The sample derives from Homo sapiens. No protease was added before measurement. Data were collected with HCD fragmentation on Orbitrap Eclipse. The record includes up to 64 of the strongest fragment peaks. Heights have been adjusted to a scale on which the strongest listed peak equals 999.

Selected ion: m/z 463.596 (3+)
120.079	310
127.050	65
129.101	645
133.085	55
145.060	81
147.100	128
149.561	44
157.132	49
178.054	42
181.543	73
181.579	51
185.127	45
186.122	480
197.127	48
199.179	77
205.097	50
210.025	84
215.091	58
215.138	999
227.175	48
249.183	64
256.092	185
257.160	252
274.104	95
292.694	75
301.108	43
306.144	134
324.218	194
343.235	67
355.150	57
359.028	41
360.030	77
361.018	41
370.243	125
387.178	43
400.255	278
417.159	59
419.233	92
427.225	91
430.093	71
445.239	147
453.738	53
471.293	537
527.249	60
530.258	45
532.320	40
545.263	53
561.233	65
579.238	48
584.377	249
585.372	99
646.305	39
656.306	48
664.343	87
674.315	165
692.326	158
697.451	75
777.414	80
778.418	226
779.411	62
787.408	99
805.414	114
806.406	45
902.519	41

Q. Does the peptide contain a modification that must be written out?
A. No.

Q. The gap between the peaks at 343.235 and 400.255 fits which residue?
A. Gap 57.020: glycine (G), residue mass 57.021.

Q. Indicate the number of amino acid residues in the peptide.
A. 14 residues in total.

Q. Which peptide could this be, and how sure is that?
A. GSEITGFLLAGKPV - 99%

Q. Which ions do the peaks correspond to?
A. 215.138 y2 | 471.293 y5 | 186.122 internal GK | 120.079 imm F | 400.255 y4 | 257.160 internal AGK | 584.377 y6 | 256.092 b3-H2O | 674.315 b7-H2O | 692.326 b7 | 306.144 internal TGF | 370.243 internal LAGK | 805.414 b8 | 787.408 b8-H2O | 274.104 b3 | 145.060 b2 | 777.414 a8 | 199.179 internal LL-CO | 292.694 y6(2+) | 697.451 y7 | 343.235 y3 | 127.050 b2-H2O | 527.249 b6-H2O | 545.263 b6 | 205.097 internal GF | 197.127 y2-H2O | 227.175 internal LL | 185.127 internal LA